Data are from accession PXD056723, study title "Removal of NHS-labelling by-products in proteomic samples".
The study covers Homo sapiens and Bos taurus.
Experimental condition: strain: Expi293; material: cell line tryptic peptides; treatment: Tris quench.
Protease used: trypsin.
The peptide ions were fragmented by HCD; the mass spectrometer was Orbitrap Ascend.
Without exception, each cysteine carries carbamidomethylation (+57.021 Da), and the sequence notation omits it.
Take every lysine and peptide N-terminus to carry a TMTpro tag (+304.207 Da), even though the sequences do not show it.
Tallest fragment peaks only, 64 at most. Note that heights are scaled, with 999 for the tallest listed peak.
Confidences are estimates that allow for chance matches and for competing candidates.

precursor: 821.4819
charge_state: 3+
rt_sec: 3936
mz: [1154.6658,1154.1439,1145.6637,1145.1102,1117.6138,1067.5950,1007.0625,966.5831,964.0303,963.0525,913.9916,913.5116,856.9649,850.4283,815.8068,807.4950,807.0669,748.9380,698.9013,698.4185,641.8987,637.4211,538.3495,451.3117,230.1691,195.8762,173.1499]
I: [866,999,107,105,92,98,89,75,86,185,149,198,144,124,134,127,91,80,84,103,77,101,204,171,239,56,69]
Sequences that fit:
- TEISDKITSELVSK (good)
Modifications: only the fixed ones
Theoretical neutral mass: 2461.4461 Da
Mass error: -9.0 ppm
Matched intensity: 31%
Bond coverage: 7 of 13
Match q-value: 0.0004
Measured neutral mass: 2461.424 Da
Residues the ladder does not order: T1-D5, K6-I7, S9-E10
Annotated peaks: y2 538.3495, b11(2+) 913.5116, b12(2+) 963.0525, y1 451.3117, b10(2+) 856.9649, prec-17(3+) 815.8068, b5 850.4283, b7(2+) 698.4185, y3 637.4211, b8(2+) 748.9380, y6 966.5831